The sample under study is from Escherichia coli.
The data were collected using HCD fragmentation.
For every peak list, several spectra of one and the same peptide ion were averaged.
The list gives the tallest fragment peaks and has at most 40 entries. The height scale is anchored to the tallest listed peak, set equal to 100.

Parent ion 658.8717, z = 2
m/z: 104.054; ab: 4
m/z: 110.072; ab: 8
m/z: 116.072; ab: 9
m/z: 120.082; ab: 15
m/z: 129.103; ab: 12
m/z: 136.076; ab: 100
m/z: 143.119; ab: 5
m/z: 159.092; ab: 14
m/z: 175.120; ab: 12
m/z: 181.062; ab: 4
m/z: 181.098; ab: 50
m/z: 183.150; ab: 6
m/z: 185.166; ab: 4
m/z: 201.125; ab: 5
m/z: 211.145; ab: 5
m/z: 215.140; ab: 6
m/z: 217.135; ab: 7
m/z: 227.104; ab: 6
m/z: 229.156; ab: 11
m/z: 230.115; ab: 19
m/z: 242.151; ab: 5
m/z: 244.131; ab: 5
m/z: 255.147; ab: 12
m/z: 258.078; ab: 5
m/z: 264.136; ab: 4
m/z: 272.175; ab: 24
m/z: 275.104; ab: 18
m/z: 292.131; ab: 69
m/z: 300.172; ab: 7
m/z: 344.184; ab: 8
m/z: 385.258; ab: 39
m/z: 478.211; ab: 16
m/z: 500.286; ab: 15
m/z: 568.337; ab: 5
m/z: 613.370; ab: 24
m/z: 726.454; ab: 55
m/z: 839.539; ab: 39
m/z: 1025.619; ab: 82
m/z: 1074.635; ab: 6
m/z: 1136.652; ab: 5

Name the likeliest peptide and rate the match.
YQWILIDLPR 0.99

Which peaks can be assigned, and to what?
immonium Y	136.076
immonium W	159.092
y1	175.120
internal-LP-CO	183.150
internal-LP	211.145
y2-NH3	255.147
a2	264.136
y2	272.175
b2-NH3	275.104
b2	292.131
internal-WI	300.172
y3	385.258
b3	478.211
y4	500.286
y9-H2O 2+	568.337
y5	613.370
y6	726.454
y7	839.539
y8	1025.619
y9-NH3	1136.652

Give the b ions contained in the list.
b2 and b3.

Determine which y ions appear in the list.
y1, y2, y3, y4, y5, y6, y7 and y8.

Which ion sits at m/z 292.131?
Ion: b2. m/z: 292.131. Corresponds to the first 2 residues (YQ), charge 1+.

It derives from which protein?
Putative cellulose biosynthesis protein BcsQ (bcsQ, P37655), residues 110 to 119.